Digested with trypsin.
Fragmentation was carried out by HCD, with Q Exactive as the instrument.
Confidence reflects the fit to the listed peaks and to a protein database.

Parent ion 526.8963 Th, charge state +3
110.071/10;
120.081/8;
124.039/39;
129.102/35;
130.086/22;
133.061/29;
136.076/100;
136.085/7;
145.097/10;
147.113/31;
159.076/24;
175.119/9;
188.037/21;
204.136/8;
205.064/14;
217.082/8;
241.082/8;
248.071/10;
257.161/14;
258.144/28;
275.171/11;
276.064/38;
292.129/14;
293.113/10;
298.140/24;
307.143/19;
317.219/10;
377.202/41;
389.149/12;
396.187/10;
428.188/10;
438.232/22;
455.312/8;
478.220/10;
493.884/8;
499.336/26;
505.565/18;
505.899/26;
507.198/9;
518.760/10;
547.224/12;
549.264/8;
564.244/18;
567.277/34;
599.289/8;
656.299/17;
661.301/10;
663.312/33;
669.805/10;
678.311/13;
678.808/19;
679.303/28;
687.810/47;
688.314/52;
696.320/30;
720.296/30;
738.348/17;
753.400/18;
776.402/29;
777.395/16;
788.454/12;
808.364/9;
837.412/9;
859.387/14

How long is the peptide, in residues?
Length: 12 residues.

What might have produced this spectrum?
GM[Oxidation]TREEYEEYQK [confident, 99%]

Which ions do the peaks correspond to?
{"129.102": "y1-18", "130.086": "y1-17", "136.076": "immonium Y", "147.113": "y1", "205.064": "b2", "257.161": "y2-18", "258.144": "y2-17", "275.171": "y2", "438.232": "y3", "505.565": "precursor-64^3+", "505.899": "precursor-64^3+ isotope", "549.264": "y4-18", "567.277": "y4", "656.299": "b6-64", "678.311": "y5-18", "678.808": "y10-18^2+", "687.810": "y10^2+", "688.314": "y10^2+ isotope", "696.320": "y5", "720.296": "b6", "859.387": "y6"}

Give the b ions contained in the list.
b2 and b6.